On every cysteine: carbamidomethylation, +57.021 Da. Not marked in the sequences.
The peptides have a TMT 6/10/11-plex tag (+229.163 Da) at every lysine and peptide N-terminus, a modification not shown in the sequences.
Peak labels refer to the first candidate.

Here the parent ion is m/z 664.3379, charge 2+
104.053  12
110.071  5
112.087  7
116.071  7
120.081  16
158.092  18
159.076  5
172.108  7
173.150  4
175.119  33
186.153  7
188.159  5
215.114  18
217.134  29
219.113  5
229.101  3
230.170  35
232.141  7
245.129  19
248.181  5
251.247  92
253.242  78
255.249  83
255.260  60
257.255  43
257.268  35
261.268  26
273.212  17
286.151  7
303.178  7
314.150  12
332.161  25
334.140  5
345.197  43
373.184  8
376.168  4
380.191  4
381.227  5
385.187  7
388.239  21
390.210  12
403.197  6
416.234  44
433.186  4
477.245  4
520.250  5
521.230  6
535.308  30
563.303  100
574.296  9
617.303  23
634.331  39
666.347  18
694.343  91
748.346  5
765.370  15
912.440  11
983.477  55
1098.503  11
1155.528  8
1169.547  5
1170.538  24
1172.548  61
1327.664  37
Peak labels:
* 175.12 = y1 +R
* 232.14 = y2 +G
* 303.18 = y3 +A
* 390.21 = y4 +S
* 634.33 = y6 +PF
* 765.37 = y7 +M
* 912.44 = y8 +F
* 983.48 = y9 +A
* 345.20 = b1 +D
* 416.23 = b2 +A
* 563.30 = b3 +F
* 694.34 = b4 +M
* 158.09 = y1-NH3
* 215.11 = y2-NH3
* 286.15 = y3-NH3
* 373.18 = y4-NH3
* 520.25 = y5-NH3
* 617.30 = y6-NH3
* 748.35 = y7-NH3
* 388.24 = a2
* 535.31 = a3
* 666.35 = a4
* 1327.66 = parent
* 159.08 = int(SA)
* 217.13 = int(PF-CO)
* 219.11 = int(AF)
* 229.10 = int(MP)
* 245.13 = int(PF)
* 314.15 = int(PFS-H2O)
* 332.16 = int(PFS)
* 376.17 = int(FMP)
* 403.20 = int(PFSA)
* 104.05 = imm(M)
* 112.09 = imm(R-NH3)
* 120.08 = imm(F)
* 230.17 = tag ion
Possible sequences:
  DAFMPFSAGR 0.99
Formula: C57[13C]4H91N14[15N]O16S | Theoretical neutral mass: 1326.6593 Da | Precursor mass error: +1.4 ppm | Share of listed intensity explained: 57% | Species: Cyprinodon variegatus | Observed mass: 1326.661 Da

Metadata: The specimen is from Cyprinodon variegatus. The sample: run type: fraction series; material: liver; sex: male; TMT mix: 5 ethinyl estradiol 100 ng/L pools and 5 solvent control (DMSO) pools; time: 7 days exposure. The enzyme used for digestion was trypsin. The experiment used LTQ Orbitrap Elite as its mass spectrometer.